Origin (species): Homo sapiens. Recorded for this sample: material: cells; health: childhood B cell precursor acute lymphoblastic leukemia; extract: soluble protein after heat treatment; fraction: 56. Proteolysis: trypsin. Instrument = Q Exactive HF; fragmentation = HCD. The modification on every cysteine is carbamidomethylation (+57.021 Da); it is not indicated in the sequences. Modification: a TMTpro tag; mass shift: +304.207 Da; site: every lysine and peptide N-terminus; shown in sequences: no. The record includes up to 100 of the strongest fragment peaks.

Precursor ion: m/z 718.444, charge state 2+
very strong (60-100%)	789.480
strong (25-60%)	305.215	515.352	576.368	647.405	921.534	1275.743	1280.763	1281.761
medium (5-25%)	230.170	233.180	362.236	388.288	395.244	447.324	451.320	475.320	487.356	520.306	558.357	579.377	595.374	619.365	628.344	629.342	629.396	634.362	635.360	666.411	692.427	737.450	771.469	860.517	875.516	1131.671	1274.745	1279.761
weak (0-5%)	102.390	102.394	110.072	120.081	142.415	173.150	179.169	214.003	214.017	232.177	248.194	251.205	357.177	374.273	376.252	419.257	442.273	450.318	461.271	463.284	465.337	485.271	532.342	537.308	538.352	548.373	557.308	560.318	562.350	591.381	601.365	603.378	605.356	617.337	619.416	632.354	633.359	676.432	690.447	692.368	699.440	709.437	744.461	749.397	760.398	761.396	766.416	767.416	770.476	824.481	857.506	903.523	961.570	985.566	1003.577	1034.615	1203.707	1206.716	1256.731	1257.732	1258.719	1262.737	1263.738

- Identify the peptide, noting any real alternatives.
  - GLTAPPGSK 0.99

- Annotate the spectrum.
    305.215 whole tag
  362.236 b1
  395.244 y5²⁺
  447.324 a2
  451.320 y1
  475.320 b2
  538.352 y2
  548.373 a3
  558.357 b3-H2O
  576.368 b3
  595.374 y3
  629.396 b4-H2O
  647.405 b4
  692.427 y4
  709.437 prec-H2O²⁺
  744.461 b5
  771.469 y5-H2O
  789.480 y5
  860.517 y6
  961.570 y7
  985.566 b8

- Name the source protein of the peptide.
  Adapter SH3BGRL (SH3BGRL, O75368), residues 96 to 104.